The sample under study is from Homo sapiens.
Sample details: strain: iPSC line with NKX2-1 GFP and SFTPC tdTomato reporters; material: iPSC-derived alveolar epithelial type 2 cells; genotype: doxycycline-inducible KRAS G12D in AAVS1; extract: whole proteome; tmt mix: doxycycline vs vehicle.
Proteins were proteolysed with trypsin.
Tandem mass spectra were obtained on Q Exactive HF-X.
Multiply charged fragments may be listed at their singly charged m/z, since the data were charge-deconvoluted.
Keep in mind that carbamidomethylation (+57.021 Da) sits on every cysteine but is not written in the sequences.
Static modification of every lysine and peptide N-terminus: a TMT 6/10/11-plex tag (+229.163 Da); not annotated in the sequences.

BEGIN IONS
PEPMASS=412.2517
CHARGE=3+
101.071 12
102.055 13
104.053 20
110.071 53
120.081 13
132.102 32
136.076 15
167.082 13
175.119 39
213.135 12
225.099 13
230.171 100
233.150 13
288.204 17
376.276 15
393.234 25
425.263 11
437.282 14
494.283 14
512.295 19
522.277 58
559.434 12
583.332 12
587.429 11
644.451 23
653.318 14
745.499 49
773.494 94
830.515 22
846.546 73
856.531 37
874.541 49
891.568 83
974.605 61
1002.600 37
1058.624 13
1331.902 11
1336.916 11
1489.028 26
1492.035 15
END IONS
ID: KGETQTL, 0.99
Monoisotopic mass: 1233.7334 Da; Error: -0.1 ppm; Intensity explained: 52%; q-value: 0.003; Source protein: Gamma-glutamylcyclotransferase (GGCT, O75223); Protein positions: 182-188; Organism: Homo sapiens; Measured neutral mass: 1233.733 Da; Stretches of unproven order: none
Explained peaks: 230.171 -> tag ion, 773.494 -> b3, 846.546 -> a4, 974.605 -> a5, 874.541 -> b4, 745.499 -> a3, 856.531 -> b4-H2O, 1002.600 -> b5, 132.102 -> y1, 644.451 -> b2, 233.150 -> y2, 102.055 -> immonium E, 101.071 -> immonium Q, 559.434 -> a1, 587.429 -> b1